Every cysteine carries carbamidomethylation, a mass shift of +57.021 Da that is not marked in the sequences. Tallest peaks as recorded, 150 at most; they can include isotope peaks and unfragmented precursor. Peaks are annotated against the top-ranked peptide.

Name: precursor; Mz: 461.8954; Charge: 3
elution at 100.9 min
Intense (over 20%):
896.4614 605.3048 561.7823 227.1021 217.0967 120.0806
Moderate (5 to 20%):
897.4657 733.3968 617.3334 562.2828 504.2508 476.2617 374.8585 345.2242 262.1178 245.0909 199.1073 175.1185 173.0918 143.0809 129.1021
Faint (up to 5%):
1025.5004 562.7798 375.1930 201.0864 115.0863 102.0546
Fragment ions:
175.1185 y1
345.2242 y3
476.2617 y4
605.3048 y5
733.3968 y6
896.4614 y7
1025.5004 y8
561.7823 y9^2
374.8585 y9^3
262.1178 b2
504.2508 y8-H2O^2
245.0909 b2-NH3
199.1073 int(PE-CO)
227.1021 int(PE)
102.0546 immonium E
120.0806 immonium F
375.1930 y9^3 isotope
562.2828 y9^2 isotope
562.7798 y9^2 2nd isotope
897.4657 y7 isotope
Likeliest peptide: FNPEYKEMGLR (0.99)
Mods: none | Mass error: -0.6 ppm | Intensity explained: 81% | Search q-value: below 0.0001 | From protein: 3-oxoacyl-[acyl-carrier-protein] synthase 1 (fabB, Q88FC3) | Observed mass: 1382.664 Da

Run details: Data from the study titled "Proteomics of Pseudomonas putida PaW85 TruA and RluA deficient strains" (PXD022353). The sample analysed here came from Pseudomonas putida KT2440. Experimental condition: strain: PaW85 (KT2440 isogenic); material: whole cells; genotype: rluA deletion; medium: M9 glucose + casamino acids; time: mid-log phase. The enzyme used for digestion was trypsin. The mass spectrometer used for acquisition was LTQ Orbitrap XL.